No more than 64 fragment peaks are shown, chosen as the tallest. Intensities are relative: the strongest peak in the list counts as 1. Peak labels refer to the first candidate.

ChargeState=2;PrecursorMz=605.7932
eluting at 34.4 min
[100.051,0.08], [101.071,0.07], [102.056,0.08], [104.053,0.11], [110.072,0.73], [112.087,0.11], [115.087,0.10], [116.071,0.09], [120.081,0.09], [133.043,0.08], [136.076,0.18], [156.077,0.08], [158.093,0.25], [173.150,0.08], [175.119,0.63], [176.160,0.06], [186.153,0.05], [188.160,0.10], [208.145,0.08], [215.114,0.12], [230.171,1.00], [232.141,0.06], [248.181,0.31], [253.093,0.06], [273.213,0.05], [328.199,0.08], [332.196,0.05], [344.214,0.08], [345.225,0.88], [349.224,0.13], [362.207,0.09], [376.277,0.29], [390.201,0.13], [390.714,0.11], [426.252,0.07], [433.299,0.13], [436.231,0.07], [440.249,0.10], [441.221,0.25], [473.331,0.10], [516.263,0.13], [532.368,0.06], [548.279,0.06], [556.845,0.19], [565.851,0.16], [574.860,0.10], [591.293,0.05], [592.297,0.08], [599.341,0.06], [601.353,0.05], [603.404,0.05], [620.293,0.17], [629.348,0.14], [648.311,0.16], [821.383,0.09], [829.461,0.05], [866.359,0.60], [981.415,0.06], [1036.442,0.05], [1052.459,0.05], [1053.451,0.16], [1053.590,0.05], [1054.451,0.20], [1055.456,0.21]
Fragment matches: tag ion (230.17), y3+ (345.23), y1+ (175.12), b5+ (866.36), y1-NH3+ (158.09), b3+ (620.29), b1+ (390.20), y2-NH3+ (215.11), M immonium (104.05), R-NH3 immonium (112.09), a1+ (362.21), y7+ (821.38), E immonium (102.06), a3+ (592.30), C(cam) immonium (133.04), y3-NH3+ (328.20), y2+ (232.14), y5+ (591.29)
Call: (+229.16)-C(+57.02)TEMDLGR (99%)
Intensity explained: 45%; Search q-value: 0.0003; Protein: Integrin, alpha 9 (ITGA9, A0A669EKP6); Neutral mass: 1209.572 Da

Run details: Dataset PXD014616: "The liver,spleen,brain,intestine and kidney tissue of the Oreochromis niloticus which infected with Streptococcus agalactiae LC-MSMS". Sample organism: Oreochromis niloticus niloticus. The sample: fraction: 5. The peptides result from digestion with trypsin. Instrument used: Q Exactive. Fragmentation used: HCD.